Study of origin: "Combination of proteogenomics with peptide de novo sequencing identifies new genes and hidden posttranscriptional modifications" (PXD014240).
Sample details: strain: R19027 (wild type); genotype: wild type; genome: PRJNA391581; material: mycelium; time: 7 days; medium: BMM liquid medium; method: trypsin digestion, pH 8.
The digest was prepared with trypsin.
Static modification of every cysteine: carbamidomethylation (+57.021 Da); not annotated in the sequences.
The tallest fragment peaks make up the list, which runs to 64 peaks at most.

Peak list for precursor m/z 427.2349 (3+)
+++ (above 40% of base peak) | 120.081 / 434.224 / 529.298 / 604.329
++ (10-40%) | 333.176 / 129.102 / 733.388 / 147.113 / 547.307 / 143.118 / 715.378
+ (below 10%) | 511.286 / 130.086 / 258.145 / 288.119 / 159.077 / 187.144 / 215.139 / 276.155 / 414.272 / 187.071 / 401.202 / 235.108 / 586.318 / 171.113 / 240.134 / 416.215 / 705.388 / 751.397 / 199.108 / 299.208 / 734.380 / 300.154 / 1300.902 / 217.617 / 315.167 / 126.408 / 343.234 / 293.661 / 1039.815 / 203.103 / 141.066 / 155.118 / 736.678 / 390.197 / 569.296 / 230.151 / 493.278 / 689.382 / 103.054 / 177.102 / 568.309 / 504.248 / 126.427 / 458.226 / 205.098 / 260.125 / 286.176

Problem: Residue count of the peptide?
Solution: A total of 12 residues.

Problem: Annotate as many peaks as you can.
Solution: 147.11 is y1; 276.16 is y2; 333.18 is y3; 434.22 is y4; 217.62 is y4++; 547.31 is y5; 604.33 is y6; 751.40 is y7; 230.15 is b2; 343.23 is b3; 414.27 is b4; 529.30 is b5; 733.39 is b7; 129.10 is y1-H2O; 130.09 is y1-NH3; 258.15 is y2-H2O; 315.17 is y3-H2O; 416.22 is y4-H2O; 586.32 is y6-H2O; 293.66 is y6-H2O++; 511.29 is b5-H2O; 715.38 is b7-H2O; 705.39 is a7; 141.07 is internal TG-H2O; 143.12 is internal GI-CO; 159.08 is internal TG; 171.11 is internal GI; 177.10 is internal FG-CO; 187.07 is internal AD; 187.14 is internal TL-CO; 205.10 is internal FG; 215.14 is internal TL; 286.18 is internal TLA; 288.12 is internal TGE; 300.15 is internal LAD; 401.20 is internal TLAD; 120.08 is imm. F

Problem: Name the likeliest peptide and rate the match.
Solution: KTLADFGITGEK
Certainty: confident

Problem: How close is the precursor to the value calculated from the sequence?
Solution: The calculated m/z equals 427.2346; accordingly, the error equals +0.7 ppm.